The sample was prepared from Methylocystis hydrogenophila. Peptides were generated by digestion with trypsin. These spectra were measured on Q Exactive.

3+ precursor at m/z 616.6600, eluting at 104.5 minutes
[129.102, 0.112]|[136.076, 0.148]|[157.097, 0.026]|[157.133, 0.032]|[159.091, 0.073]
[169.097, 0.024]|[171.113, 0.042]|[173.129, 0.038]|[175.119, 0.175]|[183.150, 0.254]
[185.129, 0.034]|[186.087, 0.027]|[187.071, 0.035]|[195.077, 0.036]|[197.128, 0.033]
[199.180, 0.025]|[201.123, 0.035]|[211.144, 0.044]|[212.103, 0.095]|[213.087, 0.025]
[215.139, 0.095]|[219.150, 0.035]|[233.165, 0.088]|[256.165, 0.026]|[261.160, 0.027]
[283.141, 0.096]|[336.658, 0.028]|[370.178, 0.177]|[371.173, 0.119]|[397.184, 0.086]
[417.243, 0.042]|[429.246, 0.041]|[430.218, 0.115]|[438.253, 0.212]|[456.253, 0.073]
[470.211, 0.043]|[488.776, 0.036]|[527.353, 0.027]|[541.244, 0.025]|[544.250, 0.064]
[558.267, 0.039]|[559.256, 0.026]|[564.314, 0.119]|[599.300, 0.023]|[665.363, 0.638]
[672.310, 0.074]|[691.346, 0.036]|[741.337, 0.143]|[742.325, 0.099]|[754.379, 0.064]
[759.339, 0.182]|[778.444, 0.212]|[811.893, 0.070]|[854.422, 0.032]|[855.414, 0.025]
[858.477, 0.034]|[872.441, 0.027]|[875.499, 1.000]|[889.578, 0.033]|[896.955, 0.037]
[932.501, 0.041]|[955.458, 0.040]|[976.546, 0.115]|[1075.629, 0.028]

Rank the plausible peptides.
NSANFQPLTPITFLER
Match confidence: near certain, 98%

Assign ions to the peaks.
175.119 is y1, 183.150 is int. PL-CO, 186.087 is int. AN, 197.128 is int. LT-H2O, 211.144 is int. PL, 215.139 is int. LT, 233.165 is int. FL-CO, 261.160 is int. FL, 417.243 is y3, 429.246 is y7-H2O 2+, 438.253 is y7 2+, 488.776 is y8 2+, 564.314 is y4, 665.363 is y5, 741.337 is b7-H2O, 742.325 is b7-NH3, 759.339 is b7, 778.444 is y6, 854.422 is b8-H2O, 858.477 is y7-NH3, 875.499 is y7, 955.458 is b9-H2O, 976.546 is y8

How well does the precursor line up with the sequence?
Error +0.2 ppm vs. calculated m/z 616.6599.

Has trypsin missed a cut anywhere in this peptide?
The peptide contains none.

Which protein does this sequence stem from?
3-methylmercaptopropionyl-CoA ligase (EHO51_08665, A0A3G8M4E7, Methylocystis rosea), residues 13 to 28.

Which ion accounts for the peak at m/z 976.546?
Identity of m/z 976.546: y8 - the last 8 residues (TPITFLER), charge 1+.